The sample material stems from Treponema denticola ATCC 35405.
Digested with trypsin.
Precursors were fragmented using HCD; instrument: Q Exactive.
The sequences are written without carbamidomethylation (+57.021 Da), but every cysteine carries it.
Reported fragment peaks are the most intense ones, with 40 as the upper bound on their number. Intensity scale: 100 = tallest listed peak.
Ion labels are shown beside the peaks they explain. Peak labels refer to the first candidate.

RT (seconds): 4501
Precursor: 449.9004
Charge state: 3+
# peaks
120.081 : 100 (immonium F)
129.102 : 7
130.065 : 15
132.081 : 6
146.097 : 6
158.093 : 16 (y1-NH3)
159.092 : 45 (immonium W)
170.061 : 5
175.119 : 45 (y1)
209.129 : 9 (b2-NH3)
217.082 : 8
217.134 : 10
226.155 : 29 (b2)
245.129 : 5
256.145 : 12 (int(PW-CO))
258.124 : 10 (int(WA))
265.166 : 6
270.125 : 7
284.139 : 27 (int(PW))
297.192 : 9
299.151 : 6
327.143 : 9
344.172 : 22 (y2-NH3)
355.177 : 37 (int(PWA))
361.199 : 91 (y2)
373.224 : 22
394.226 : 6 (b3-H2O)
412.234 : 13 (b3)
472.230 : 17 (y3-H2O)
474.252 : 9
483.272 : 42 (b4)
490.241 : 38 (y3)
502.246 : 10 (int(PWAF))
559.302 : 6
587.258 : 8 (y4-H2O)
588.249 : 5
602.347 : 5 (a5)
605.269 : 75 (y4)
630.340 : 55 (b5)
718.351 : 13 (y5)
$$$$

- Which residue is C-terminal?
  R, that is, arginine.

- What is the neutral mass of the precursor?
  The neutral mass is 1346.679 Da, from (m/z − 1.00728) × 3.

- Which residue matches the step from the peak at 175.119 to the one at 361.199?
  Observed 186.080, residue mass 186.079, matched to tryptophan (W).

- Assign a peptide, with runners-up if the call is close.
  KPWAFLDEWR
ID confidence: 99%